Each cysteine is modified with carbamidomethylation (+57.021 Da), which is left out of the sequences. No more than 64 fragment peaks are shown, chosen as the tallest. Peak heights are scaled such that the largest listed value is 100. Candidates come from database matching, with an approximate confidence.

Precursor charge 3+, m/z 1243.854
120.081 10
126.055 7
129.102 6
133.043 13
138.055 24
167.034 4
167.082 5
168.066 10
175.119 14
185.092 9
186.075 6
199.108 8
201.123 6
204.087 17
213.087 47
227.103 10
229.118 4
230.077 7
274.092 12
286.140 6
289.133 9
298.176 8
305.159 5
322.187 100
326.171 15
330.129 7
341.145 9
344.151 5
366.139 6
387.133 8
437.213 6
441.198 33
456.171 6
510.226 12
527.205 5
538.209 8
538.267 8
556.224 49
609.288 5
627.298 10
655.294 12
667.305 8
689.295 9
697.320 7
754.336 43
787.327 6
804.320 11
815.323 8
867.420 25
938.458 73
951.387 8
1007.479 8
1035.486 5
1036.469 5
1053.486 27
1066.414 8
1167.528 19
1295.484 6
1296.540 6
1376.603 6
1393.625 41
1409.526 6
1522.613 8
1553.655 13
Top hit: GDICKDDFDNDNIPDIDDVCPENN[Deamidated]AISETDFR
Estimated probability: 0.99
Formula: C153H229N41O64S2
Monoisotopic mass: 3728.5366 Da
Matched intensity: 79%
Bond coverage: 20 of 31
Protein: Thrombospondin-2 (THBS2, P35442)
Location: 929-960
Observed mass: 3728.540 Da
Identified fragments: 175.119 = y1+ | 322.187 = y2+ | 437.213 = y3+ | 538.267 = y4+ | 667.305 = y5+ | 754.336 = y6+ | 867.420 = y7+ | 938.458 = y8+ | 1053.486 = y9+ | 1167.528 = y10+ | 1393.625 = y12+ | 697.320 = y12++ | 1553.655 = y13+ | 286.140 = b3+ | 689.295 = b6+ | 804.320 = b7+ | 951.387 = b8+ | 1066.414 = b9+ | 1295.484 = b11+ | 1409.526 = b12+ | 1522.613 = b13+ | 305.159 = y2-NH3+ | 1376.603 = y12-NH3+ | 185.092 = internal-PD-CO | 199.108 = internal-PE-CO | 201.123 = internal-IS | 213.087 = internal-PD | 227.103 = internal-PE | 229.118 = internal-DI | 230.077 = internal-DN | 289.133 = internal-CK | 326.171 = internal-IPD | 330.129 = internal-DDV | 341.145 = internal-PEN | 387.133 = internal-CPE | 441.198 = internal-PDID | 456.171 = internal-PENN[Deamidated] | 556.224 = internal-PDIDD | 655.294 = internal-PDIDDV | 120.081 = F immonium | 133.043 = C(cam) immonium

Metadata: organism=Homo sapiens. Conditions of this sample: material: cell culture supernatant; extract: secreted protein fraction; treatment: interleukin 1-beta; method: data-dependent LC-MS/MS, Q Exactive, label-free. The protease here was trypsin. Precursors were fragmented using HCD.